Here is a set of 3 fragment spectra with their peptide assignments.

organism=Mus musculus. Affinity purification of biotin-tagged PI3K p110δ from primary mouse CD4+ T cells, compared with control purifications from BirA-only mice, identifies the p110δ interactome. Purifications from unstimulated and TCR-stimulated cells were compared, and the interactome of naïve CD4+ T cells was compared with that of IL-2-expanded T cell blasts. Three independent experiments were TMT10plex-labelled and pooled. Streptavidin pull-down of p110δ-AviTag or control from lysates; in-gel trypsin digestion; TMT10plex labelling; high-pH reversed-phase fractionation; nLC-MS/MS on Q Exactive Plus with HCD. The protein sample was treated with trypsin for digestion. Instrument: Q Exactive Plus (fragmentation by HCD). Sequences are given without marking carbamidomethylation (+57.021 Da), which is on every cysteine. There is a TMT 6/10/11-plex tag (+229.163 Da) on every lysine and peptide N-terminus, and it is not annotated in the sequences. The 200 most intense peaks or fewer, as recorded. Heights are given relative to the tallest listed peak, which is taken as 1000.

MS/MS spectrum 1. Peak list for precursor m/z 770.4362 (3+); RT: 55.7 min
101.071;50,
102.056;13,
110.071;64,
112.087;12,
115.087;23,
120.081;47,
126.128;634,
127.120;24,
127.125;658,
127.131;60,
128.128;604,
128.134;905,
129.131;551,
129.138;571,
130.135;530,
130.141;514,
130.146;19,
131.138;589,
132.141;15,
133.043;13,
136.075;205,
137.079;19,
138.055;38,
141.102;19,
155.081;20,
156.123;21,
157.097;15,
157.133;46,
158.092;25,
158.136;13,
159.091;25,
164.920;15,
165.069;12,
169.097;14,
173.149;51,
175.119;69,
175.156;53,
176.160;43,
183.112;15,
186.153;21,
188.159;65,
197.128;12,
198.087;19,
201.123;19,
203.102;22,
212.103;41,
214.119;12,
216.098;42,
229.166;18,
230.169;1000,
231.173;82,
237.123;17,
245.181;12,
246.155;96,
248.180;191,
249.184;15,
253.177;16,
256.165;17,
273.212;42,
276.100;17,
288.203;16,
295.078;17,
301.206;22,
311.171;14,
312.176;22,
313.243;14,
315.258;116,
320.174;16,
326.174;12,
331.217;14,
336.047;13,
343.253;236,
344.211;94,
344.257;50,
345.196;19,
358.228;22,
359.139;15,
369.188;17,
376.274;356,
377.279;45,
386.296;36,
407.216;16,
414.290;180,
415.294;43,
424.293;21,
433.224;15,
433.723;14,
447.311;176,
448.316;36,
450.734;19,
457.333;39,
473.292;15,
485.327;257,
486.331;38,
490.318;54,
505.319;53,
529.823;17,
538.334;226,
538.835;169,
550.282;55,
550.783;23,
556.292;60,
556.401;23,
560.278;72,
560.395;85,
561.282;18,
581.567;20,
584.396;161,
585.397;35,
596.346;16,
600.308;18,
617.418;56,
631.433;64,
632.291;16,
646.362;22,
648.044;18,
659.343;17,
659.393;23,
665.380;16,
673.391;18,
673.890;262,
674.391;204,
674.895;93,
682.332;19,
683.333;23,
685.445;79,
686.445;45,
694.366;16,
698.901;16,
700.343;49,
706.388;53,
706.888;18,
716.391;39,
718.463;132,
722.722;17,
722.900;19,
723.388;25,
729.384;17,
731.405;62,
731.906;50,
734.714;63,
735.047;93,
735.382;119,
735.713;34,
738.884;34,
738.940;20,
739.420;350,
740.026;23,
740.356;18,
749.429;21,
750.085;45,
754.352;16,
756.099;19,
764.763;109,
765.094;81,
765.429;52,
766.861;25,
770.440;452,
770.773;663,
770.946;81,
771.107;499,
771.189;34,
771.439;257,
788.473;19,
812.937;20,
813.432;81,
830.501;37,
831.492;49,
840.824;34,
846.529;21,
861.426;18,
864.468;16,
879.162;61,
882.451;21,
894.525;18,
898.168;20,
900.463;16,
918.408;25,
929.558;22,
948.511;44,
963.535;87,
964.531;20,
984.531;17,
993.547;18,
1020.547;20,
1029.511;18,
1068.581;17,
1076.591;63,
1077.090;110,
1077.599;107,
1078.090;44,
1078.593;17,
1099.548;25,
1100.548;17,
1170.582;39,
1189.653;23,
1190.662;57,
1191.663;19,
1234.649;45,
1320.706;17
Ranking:
1) LAAVTYN(deam)GVDNNKNK	near certain
Formula: C93[13C]12H172N23[15N]3O31
Calculated monoisotopic mass: 2308.2995 Da
Fragment ions: 376.274 y1, 490.318 y2, 424.293 y3 2+, 538.334 y5 2+, 673.890 y8 2+, 731.405 y9 2+, 812.937 y10 2+, 948.511 y13 2+, 343.253 b1, 414.290 b2, 485.327 b3, 584.396 b4, 685.445 b5, 963.535 b7, 1020.547 b8, 1234.649 b10, 473.292 y2-NH3, 529.823 y5-NH3 2+, 665.380 y8-NH3 2+, 830.501 b6-H2O, 315.258 a1, 386.296 a2, 457.333 a3, 556.401 a4, 764.763 precursor-NH3 3+, 770.440 precursor 3+, 136.075 immonium Y, 230.169 tag ion, 126.128 reporter, 127.120 reporter, 127.125 reporter, 127.131 reporter, 128.128 reporter, 128.134 reporter, 129.131 reporter, 129.138 reporter, 130.135 reporter, 130.141 reporter, 130.146 reporter, 131.138 reporter, 132.141 reporter iso1, 137.079 immonium Y iso1, 231.173 tag ion iso1, 344.257 b1 iso1, 377.279 y1 iso1, 415.294 b2 iso1, 486.331 b3 iso1, 538.835 y5 2+ iso1, 585.397 b4 iso1, 674.391 y8 2+ iso1, 674.895 y8 2+ iso2, 686.445 b5 iso1, 731.906 y9 2+ iso1, 765.094 precursor-NH3 3+ iso1, 765.429 precursor-NH3 3+ iso2, 770.773 precursor 3+ iso1, 771.107 precursor 3+ iso2, 771.439 precursor 3+ iso3, 964.531 b7 iso1

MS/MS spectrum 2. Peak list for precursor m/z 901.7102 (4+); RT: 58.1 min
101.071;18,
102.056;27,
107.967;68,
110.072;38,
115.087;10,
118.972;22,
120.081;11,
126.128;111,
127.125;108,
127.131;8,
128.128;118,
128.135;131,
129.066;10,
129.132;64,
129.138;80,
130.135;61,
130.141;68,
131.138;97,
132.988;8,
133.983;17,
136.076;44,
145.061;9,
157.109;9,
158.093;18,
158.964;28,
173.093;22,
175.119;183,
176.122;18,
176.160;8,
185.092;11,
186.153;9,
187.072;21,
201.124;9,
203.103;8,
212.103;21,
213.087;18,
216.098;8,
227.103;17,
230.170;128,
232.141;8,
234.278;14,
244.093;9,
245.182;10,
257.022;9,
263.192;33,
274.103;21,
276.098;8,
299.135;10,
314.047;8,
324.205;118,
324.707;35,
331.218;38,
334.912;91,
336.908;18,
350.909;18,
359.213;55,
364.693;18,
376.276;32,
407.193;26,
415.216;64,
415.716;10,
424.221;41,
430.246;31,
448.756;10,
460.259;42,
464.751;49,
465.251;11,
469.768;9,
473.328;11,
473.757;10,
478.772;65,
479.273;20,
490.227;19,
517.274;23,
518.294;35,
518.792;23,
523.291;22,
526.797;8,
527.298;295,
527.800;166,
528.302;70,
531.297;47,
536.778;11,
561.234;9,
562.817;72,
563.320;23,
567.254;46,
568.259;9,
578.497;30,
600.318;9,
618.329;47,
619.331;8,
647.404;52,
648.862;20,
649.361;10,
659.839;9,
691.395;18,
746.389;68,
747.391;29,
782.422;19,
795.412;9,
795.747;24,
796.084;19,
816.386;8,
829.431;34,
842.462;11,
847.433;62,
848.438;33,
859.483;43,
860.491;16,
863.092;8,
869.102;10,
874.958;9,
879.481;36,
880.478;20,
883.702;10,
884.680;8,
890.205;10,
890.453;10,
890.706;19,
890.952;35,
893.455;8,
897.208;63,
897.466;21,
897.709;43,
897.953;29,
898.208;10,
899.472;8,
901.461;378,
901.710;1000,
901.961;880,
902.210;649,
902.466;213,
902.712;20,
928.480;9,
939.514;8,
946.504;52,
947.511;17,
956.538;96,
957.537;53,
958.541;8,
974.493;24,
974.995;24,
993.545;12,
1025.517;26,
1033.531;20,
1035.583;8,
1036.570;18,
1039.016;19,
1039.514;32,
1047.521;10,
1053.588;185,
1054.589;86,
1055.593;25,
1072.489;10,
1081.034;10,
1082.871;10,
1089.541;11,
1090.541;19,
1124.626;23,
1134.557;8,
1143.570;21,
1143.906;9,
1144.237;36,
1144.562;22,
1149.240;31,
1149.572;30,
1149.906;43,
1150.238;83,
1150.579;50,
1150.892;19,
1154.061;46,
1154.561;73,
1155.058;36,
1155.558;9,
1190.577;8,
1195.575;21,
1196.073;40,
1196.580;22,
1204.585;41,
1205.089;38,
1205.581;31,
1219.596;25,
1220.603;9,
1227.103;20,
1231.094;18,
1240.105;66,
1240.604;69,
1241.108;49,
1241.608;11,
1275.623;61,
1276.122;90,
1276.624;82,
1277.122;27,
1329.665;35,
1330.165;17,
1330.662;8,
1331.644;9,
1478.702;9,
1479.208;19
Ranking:
1) ETASQTVSGEVSSVRAEETETAAPPPDKDR at M+1	near certain
Formula: C144[13C]8H250N40[15N]2O58
Calculated monoisotopic mass: 3601.8113 Da
Fragment ions: 175.119 y1, 647.404 y3, 324.205 y3 2+, 859.483 y5, 430.246 y5 2+, 956.538 y6, 478.772 y6 2+, 1053.588 y7, 527.298 y7 2+, 1124.626 y8, 562.817 y8 2+, 648.862 y10 2+, 795.412 y20 3+, 359.213 b1, 460.259 b2, 531.297 b3, 618.329 b4, 746.389 b5, 847.433 b6, 946.504 b7, 1033.531 b8, 1219.596 b10, 974.493 b17 2+, 1039.016 b18 2+, 1089.541 b19 2+, 1154.061 b20 2+, 1204.585 b21 2+, 1240.105 b22 2+, 1275.623 b23 2+, 1478.702 b27 2+, 1143.570 b29 3+, 157.109 y1-H2O, 158.093 y1-NH3, 842.462 y5-NH3, 939.514 y6-NH3, 469.768 y6-H2O 2+, 1035.583 y7-H2O, 1036.570 y7-NH3, 518.294 y7-H2O 2+, 600.318 b4-H2O, 829.431 b6-H2O, 1081.034 b19-NH3 2+, 1195.575 b21-H2O 2+, 1196.073 b21-NH3 2+, 1231.094 b22-H2O 2+, 331.218 a1, 897.208 precursor-NH3 4+, 901.461 precursor 4+, 145.061 internal SG, 173.093 internal TA, 185.092 internal PD-CO, 187.072 internal GE, 201.124 internal TV, 213.087 internal PD, 216.098 internal SQ, 274.103 internal SGE, 407.193 internal PPPD, 782.422 internal PPDKD, 879.481 internal PPPDKD, 101.071 immonium Q, 102.056 immonium E, 230.170 tag ion, 126.128 reporter, 127.125 reporter, 127.131 reporter, 128.128 reporter, 128.135 reporter, 129.132 reporter, 129.138 reporter, 130.135 reporter, 130.141 reporter, 131.138 reporter, 176.122 y1 iso1, 324.707 y3 2+ iso1, 479.273 y6 2+ iso1, 518.792 y7-H2O 2+ iso1, 527.800 y7 2+ iso1, 528.302 y7 2+ iso2, 563.320 y8 2+ iso1, 619.331 b4 iso1, 649.361 y10 2+ iso1, 747.391 b5 iso1, 795.747 y20 3+ iso1, 796.084 y20 3+ iso2, 848.438 b6 iso1, 860.491 y5 iso1, 880.478 internal PPPDKD iso1, 897.466 precursor-NH3 4+ iso1, 897.709 precursor-NH3 4+ iso2, 897.953 precursor-NH3 4+ iso3, 901.710 precursor 4+ iso1, 901.961 precursor 4+ iso2, 902.210 precursor 4+ iso3, 947.511 b7 iso1, 957.537 y6 iso1, 958.541 y6 iso2, 974.995 b17 2+ iso1, 1039.514 b18 2+ iso1, 1054.589 y7 iso1, 1055.593 y7 iso2, 1143.906 b29 3+ iso1, 1154.561 b20 2+ iso1, 1155.058 b20 2+ iso2, 1155.558 b20 2+ iso3, 1196.580 b21-NH3 2+ iso1, 1205.089 b21 2+ iso1, 1205.581 b21 2+ iso2, 1220.603 b10 iso1, 1240.604 b22 2+ iso1, 1241.108 b22 2+ iso2, 1241.608 b22 2+ iso3, 1276.122 b23 2+ iso1, 1276.624 b23 2+ iso2, 1277.122 b23 2+ iso3, 1479.208 b27 2+ iso1

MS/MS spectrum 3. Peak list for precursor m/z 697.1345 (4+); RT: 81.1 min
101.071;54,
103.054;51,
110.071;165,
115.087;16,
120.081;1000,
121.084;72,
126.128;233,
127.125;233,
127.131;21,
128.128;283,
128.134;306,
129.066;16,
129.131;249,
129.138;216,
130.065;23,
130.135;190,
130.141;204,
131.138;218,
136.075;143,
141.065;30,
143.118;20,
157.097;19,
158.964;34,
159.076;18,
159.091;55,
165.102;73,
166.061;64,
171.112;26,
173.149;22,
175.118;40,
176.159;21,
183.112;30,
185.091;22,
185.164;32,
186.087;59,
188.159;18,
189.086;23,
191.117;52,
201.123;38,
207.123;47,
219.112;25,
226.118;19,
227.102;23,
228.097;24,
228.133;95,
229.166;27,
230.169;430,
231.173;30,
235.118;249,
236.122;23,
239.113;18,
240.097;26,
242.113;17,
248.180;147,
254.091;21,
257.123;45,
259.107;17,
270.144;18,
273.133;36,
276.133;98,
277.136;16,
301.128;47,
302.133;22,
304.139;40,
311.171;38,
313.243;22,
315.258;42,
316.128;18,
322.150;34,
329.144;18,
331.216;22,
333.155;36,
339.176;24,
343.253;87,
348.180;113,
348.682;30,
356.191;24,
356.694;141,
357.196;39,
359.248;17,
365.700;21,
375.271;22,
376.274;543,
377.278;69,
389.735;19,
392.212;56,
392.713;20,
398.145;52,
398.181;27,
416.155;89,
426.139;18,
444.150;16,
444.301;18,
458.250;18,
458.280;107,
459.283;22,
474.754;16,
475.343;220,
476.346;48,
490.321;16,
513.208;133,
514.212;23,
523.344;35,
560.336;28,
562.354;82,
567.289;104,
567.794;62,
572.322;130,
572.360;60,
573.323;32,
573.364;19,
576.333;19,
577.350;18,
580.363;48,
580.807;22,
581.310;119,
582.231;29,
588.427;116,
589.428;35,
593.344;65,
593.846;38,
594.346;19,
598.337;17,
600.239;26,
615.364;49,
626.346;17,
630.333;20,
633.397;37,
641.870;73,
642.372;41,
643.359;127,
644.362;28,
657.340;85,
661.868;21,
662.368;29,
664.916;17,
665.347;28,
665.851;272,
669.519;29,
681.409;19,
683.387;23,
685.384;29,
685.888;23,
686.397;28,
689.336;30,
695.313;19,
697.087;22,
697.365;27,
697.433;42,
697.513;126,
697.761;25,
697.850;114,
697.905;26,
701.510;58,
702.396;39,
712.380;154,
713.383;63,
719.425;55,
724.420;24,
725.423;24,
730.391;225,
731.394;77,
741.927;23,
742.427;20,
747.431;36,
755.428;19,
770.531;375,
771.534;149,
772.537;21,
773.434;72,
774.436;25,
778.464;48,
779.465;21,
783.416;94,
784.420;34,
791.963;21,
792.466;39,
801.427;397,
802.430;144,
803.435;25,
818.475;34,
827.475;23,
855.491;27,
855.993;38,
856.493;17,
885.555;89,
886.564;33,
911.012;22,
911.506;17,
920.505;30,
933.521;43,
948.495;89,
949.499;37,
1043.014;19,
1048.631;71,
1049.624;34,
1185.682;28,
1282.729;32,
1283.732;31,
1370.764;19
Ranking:
1) LDNASAFQGAVISPHYDS(-h2o)LLVK	very likely
Formula: C122[13C]8H203N29[15N]2O36
Calculated monoisotopic mass: 2784.5216 Da
Fragment ions: 376.274 y1, 475.343 y2, 588.427 y3, 701.510 y4, 770.531 y5, 885.555 y6, 1185.682 y8, 593.344 y8 2+, 1282.729 y9, 641.870 y9 2+, 685.384 y10 2+, 741.927 y11 2+, 855.491 y14 2+, 662.368 y16 3+, 343.253 b1, 458.280 b2, 572.322 b3, 643.359 b4, 730.391 b5, 801.427 b6, 948.495 b7, 1043.014 b18 2+, 359.248 y1-NH3, 911.012 y15-NH3 2+, 712.380 b5-H2O, 783.416 b6-H2O, 315.258 a1, 615.364 a4, 702.396 a5, 773.434 a6, 920.505 a7, 129.066 internal GA, 141.065 internal AS-H2O, 143.118 internal AV-CO, 157.097 internal SP-CO, 159.076 internal AS, 165.102 internal S(-h2o)L-H2O, 171.112 internal AV, 183.112 internal S(-h2o)L, 185.091 internal SP, 186.087 internal NA, 191.117 internal AF-CO, 201.123 internal IS, 207.123 internal PH-CO, 219.112 internal AF, 228.133 internal GAV, 235.118 internal PH, 257.123 internal QGA, 273.133 internal HY-CO, 276.133 internal FQ, 301.128 internal HY, 304.139 internal SPH-H2O, 322.150 internal SPH, 333.155 internal FQG, 356.191 internal QGAV, 398.181 internal PHY, 416.155 internal HYD, 513.208 internal PHYD, 582.231 internal PHYDS(-h2o), 695.313 internal PHYDS(-h2o)L, 101.071 immonium Q, 110.071 immonium H, 120.081 immonium F, 136.075 immonium Y, 230.169 tag ion, 126.128 reporter, 127.125 reporter, 127.131 reporter, 128.128 reporter, 128.134 reporter, 129.131 reporter, 129.138 reporter, 130.135 reporter, 130.141 reporter, 131.138 reporter, 121.084 immonium F iso1, 231.173 tag ion iso1, 236.122 internal PH iso1, 277.136 internal FQ iso1, 302.133 internal HY iso1, 377.278 y1 iso1, 459.283 b2 iso1, 476.346 y2 iso1, 514.212 internal PHYD iso1, 573.323 b3 iso1, 589.428 y3 iso1, 593.846 y8 2+ iso1, 594.346 y8 2+ iso2, 642.372 y9 2+ iso1, 644.362 b4 iso1, 685.888 y10 2+ iso1, 713.383 b5-H2O iso1, 731.394 b5 iso1, 742.427 y11 2+ iso1, 771.534 y5 iso1, 772.537 y5 iso2, 774.436 a6 iso1, 784.420 b6-H2O iso1, 802.430 b6 iso1, 803.435 b6 iso2, 855.993 y14 2+ iso1, 856.493 y14 2+ iso2, 886.564 y6 iso1, 911.506 y15-NH3 2+ iso1, 949.499 b7 iso1, 1283.732 y9 iso1